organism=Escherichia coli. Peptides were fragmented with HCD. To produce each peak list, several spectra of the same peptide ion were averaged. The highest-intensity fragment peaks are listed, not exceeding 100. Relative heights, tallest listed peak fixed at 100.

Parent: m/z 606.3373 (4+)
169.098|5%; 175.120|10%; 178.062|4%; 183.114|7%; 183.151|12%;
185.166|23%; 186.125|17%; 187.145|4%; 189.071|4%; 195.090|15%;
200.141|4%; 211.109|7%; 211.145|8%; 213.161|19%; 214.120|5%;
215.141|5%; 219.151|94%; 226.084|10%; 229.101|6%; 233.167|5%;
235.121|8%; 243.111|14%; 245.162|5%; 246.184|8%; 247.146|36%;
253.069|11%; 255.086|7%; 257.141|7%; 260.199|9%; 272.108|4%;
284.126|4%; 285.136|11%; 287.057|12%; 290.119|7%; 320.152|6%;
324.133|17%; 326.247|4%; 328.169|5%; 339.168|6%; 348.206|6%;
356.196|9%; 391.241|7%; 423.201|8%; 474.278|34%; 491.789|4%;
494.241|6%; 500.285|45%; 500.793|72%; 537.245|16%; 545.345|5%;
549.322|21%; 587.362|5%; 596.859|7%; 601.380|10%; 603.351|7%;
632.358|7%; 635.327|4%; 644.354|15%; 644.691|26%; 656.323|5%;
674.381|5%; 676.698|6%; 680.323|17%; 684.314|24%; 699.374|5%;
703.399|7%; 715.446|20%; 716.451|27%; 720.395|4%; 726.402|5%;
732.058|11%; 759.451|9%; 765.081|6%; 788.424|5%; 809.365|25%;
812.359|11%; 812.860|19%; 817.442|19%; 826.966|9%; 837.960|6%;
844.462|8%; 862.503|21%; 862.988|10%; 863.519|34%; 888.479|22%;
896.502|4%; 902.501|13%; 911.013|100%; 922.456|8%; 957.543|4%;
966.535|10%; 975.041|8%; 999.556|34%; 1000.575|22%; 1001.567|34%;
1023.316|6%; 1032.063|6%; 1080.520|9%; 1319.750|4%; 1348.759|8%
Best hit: FVLNQPANARPKEIEQLPMVK
Confidence: confident, 99%
Intensity explained: 26% | Cleavages seen: 10 of 20 | From protein: PTS system trehalose-specific EIIBC component (treB, P36672) | Location: 35-55 | Organism: Escherichia coli | Residues whose order the peaks leave open: F1-V2, P6-A7, N8-E13, E15-Q16, P18-M19, V20-K21
Ions assigned:
- y16++, 911.013
- a2, 219.151
- b2, 247.146
- b4, 474.278
- y16-NH3++, 902.501
- b17-NH3++, 966.535
- internal-LNQ, 356.196
- y14++, 826.966
- y2, 246.184
- y7, 844.462
- b17++, 975.041
- y18++, 1032.063
- y5, 587.362
- b19+++, 726.402
- internal-PMV, 328.169
- b12-NH3, 1319.750
- y8, 957.543